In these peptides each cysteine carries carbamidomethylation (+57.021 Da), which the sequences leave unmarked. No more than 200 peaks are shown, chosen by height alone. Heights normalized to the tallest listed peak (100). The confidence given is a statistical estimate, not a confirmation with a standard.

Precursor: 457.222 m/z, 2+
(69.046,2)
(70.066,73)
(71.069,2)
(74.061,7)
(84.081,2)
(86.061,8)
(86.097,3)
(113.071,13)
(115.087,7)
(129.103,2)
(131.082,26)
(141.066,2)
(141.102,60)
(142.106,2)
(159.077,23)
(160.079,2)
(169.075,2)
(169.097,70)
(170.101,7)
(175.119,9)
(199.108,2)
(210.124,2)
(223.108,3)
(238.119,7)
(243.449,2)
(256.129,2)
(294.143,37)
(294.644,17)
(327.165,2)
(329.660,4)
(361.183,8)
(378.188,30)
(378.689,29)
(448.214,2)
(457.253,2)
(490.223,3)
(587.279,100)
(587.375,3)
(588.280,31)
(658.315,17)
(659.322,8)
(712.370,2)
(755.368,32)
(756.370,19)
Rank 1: GTPAPEGER
Confidence: near certain, 99%
PTMs: none
Molecular formula: C37H60N12O15
Calculated monoisotopic mass: 912.4301 Da
Intensity explained: 92%
Backbone bonds with an ion: 6 of 8
Fragment assignments: 175.119 = y1, 361.183 = y3, 490.223 = y4, 587.279 = y5, 294.143 = y5++, 658.315 = y6, 329.660 = y6++, 755.368 = y7, 378.188 = y7++, 159.077 = b2, 256.129 = b3, 327.165 = b4, 141.066 = b2-H2O, 238.119 = b3-H2O, 131.082 = a2, 448.214 = prec-H2O++, 141.102 = int(PA-CO), 169.097 = int(PA), 199.108 = int(TP), 70.066 = imm P, 74.061 = imm T, 71.069 = imm P isotope, 142.106 = int(PA-CO) isotope, 160.079 = b2 isotope, 170.101 = int(PA) isotope, 294.644 = y5++ isotope, 378.689 = y7++ isotope, 588.280 = y5 isotope, 659.322 = y6 isotope, 756.370 = y7 isotope

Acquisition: The study asks how marine diatoms respond at the proteome level to scarce zinc and cobalt, and identifies two Zn/Co responsive proteins (ZCRP-A and ZCRP-B). In this dataset, Thalassiosira pseudonana cultures grown with added zinc (no cobalt) or with a range of added cobalt (no zinc) were analysed by label-free global proteomics. The sample: organism: Thalassiosira pseudonana; strain: CCMP1335; material: whole cells; treatment: zinc added (no cobalt); time: log phase; medium: EDTA-buffered trace metal seawater medium. The protease here was trypsin. Acquisition instrument: Q Exactive.